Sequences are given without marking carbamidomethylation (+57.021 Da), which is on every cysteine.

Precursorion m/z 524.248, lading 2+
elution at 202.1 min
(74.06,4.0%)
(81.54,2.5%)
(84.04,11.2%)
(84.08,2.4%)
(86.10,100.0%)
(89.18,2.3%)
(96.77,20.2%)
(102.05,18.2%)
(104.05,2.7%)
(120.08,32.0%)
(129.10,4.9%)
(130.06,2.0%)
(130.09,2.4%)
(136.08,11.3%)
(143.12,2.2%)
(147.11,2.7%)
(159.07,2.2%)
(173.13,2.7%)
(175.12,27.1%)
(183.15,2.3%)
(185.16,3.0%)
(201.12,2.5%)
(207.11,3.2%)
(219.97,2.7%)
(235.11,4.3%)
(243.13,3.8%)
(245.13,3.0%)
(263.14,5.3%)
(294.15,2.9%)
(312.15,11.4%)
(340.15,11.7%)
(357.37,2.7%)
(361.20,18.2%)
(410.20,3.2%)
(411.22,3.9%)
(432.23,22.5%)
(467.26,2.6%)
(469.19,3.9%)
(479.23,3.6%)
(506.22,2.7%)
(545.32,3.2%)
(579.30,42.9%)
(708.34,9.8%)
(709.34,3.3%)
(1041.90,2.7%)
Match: [-17.0265]-QDLEFAWR
Match probability: 99%
Modifications: cyclisation to pyroglutamate on the N-terminus; Monoisotopic mass: 1046.4821 Da; Backbone bonds with an ion: 6 of 7; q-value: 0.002; Neutral mass: 1046.481 Da
Ions assigned:
- 175.12: y1
- 361.20: y2
- 432.23: y3
- 579.30: y4
- 708.34: y5
- 411.22: y6^2+
- 340.15: b3
- 469.19: b4
- 84.04: a1
- 312.15: a3
- 243.13: internal-LE
- 86.10: imm(L/I)
- 102.05: imm(E)
- 120.08: imm(F)

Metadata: Sample conditions: organism: Synechococcus; treatment: cyanophage infection. Enzyme used for proteolysis: trypsin. Spectra were recorded on Q Exactive using HCD fragmentation.